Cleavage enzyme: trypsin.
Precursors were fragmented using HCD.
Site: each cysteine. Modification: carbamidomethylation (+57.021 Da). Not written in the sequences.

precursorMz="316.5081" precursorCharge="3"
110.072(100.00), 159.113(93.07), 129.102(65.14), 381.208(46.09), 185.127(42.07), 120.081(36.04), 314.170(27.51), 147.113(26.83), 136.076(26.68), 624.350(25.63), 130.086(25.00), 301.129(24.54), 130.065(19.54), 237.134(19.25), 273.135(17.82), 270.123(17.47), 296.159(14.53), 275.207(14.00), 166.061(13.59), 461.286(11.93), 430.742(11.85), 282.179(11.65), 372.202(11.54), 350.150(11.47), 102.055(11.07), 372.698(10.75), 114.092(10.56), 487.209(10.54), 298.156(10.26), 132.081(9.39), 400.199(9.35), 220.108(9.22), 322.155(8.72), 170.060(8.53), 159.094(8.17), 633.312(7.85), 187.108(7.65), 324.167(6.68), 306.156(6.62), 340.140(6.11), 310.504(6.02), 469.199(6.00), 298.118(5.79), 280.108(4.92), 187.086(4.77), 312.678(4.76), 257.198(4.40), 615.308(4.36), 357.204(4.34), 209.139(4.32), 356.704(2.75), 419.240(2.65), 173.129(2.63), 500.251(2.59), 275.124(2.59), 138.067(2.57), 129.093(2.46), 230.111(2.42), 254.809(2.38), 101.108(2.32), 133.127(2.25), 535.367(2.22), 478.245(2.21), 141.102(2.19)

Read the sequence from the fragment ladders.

Neutral precursor mass: 946.502 Da, from m/z 316.5081 at charge 3+.

Take water plus a proton (19.018) as the start and read the y series from the C-terminus:
y1 147.113: +128.095 = K
y2 275.207: +128.094 = K
y3 461.286: +186.079 = W
y4 624.350: +163.064 = Y
MH+ minus the last y ion: 323.16 = an unresolved gap

Reading from the N-terminal end, the b series starts at a proton (1.007):
b2 187.108: +186.101 = tentatively S + V, order unknown
b3 324.167: +137.059 = H

The steps fix <gap 186.101>HYWKK, where a mass stands for residues that they leave open.

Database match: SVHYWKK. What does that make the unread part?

SV weighs 186.100, for the gap of 186.101.
The peptide's calculated mass is 946.502 Da.

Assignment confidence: very high
Marked peaks: imm. K at 101.108, imm. H at 110.072, y_1-H2O at 129.102, y_1-NH3 at 130.086, imm. Y at 136.076, y_1 at 147.113, imm. W at 159.094, a_2 at 159.113, b_2 at 187.108, VH-CO internal at 209.139, VH internal at 237.134, y_2-H2O at 257.198, HY-CO internal at 273.135, y_2 at 275.207, HY internal at 301.129, b_3-H2O at 306.156, prec-H2O^3+ at 310.504, y_4^2+ at 312.678, YW-CO internal at 322.155, b_3 at 324.167, YW internal at 350.150, y_5-NH3^2+ at 372.698, y_5^2+ at 381.208, VHY internal at 400.199, y_6^2+ at 430.742, y_3 at 461.286, YWK internal at 478.245, HYW internal at 487.209, HYWK internal at 615.308, y_4 at 624.350